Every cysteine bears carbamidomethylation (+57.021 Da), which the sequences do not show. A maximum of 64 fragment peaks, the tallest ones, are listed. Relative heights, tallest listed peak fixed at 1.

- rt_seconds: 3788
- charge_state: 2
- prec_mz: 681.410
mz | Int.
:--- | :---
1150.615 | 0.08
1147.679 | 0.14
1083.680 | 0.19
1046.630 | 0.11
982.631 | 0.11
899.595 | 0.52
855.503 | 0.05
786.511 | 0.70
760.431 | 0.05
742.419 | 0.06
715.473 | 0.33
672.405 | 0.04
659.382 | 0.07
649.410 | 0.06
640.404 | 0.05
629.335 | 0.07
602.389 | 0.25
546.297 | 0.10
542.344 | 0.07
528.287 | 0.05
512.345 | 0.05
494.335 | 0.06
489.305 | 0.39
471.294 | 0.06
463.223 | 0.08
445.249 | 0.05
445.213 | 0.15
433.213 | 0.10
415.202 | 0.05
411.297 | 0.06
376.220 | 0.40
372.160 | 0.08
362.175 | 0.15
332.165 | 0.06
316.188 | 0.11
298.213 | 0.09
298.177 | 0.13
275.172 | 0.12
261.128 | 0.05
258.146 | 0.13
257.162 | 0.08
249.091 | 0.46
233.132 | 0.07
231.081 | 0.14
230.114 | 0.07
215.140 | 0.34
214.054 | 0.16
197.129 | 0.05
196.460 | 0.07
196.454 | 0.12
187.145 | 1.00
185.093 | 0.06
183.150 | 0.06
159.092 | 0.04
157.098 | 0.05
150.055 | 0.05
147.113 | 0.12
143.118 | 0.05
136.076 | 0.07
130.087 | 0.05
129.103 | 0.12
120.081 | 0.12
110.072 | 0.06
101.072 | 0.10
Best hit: TLTM(ox)IALILTQK - very high
Modifications: oxidation on M4 | Formula: C61H112N14O18S | Theoretical neutral mass: 1360.8000 Da | Intensity explained: 83% | Backbone bonds with an ion: 10 of 11 | Protein match: Transcription termination factor 2 (TTF2, Q9UNY4) | Protein positions: 603-614 | Organism: Homo sapiens | Precursor neutral mass: 1360.805 Da | Order taken from the database: T1-L2
Interpreted peaks: {"y1": 147.113, "y2": 275.172, "y3": 376.220, "y4": 489.305, "y5": 602.389, "y6": 715.473, "y7": 786.511, "y8": 899.595, "y9": 1046.630, "y10": 1147.679, "b2": 215.140, "b3": 316.188, "b4": 463.223, "b7": 760.431, "y1-18": 129.103, "y1-17": 130.087, "y2-18": 257.162, "y2-17": 258.146, "y4-18": 471.294, "y9-64": 982.631, "y10-64": 1083.680, "b2-18": 197.129, "b3-18": 298.177, "b4-18": 445.213, "b6-18": 629.335, "b7-18": 742.419, "b8-18": 855.503, "a2": 187.145, "p-64(2+)": 649.410, "p-18(2+)": 672.405, "int(TQ)": 230.114, "int(TM(ox)-18)": 231.081, "int(M(ox)I-28)": 233.132, "int(TM(ox))": 249.091, "int(M(ox)I)": 261.128, "int(IAL)": 298.213, "int(M(ox)IA)": 332.165, "int(LTM(ox))": 362.175, "int(IALI)": 411.297, "int(TM(ox)IA)": 433.213, "int(M(ox)IAL)": 445.249, "immonium Q": 101.072}

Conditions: Taxonomy: Homo sapiens. Sample conditions: strain: HEK293; material: cells; fraction: 14. The protease used was trypsin. Fragmentation used: HCD.